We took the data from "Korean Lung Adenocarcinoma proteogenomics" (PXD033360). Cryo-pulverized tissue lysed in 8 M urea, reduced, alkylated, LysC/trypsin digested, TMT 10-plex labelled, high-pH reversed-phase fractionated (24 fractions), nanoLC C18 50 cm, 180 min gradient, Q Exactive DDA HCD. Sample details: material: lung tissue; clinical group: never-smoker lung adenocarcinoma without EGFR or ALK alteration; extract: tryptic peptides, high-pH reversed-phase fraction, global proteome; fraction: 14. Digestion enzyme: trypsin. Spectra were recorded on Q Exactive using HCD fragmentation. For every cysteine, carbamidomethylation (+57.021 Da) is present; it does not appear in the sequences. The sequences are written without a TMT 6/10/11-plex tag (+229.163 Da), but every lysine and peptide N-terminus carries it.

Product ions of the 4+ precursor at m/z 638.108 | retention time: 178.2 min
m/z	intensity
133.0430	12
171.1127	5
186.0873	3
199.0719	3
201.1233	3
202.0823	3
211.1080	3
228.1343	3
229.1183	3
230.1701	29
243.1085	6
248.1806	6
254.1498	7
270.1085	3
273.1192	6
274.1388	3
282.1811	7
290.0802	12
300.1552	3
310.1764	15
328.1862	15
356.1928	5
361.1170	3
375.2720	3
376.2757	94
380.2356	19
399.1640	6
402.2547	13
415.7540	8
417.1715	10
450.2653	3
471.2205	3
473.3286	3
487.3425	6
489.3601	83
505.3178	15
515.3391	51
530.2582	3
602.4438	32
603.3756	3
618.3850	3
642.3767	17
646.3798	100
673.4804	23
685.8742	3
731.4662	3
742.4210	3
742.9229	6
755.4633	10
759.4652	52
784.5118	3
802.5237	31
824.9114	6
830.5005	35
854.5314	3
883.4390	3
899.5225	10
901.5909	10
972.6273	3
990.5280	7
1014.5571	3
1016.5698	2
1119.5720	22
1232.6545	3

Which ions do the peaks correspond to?
376.2757 y1+, 489.3601 y2+, 602.4438 y3+, 673.4804 y4+, 802.5237 y5+, 901.5909 y6+, 972.6273 y7+, 402.2547 b2+, 515.3391 b3+, 646.3798 b4+, 759.4652 b5+, 830.5005 b6+, 990.5280 b7+, 1119.5720 b8+, 1232.6545 b9+, 784.5118 y5-H2O+, 487.3425 a3+, 618.3850 a4+, 731.4662 a5+, 171.1127 internal IG, 186.0873 internal NA, 201.1233 internal VE-CO, 202.0823 internal SN, 211.1080 internal VE-H2O, 229.1183 internal VE, 273.1192 internal SNA, 290.0802 internal CE, 300.1552 internal EIG, 361.1170 internal ACE, 133.0430 imm. C(cam), 230.1701 tag ion

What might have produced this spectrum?
- TALMLACEIGSSNAVEALIK	high

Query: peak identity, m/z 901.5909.
The signal at m/z 901.5909 corresponds to y6+, namely the last 6 residues (VEALIK), charge 1+.

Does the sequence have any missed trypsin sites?
Zero missed sites.

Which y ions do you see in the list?
y1, y2, y3, y4, y5, y6 and y7.

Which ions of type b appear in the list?
b2, b3, b4, b5, b6, b7, b8 and b9.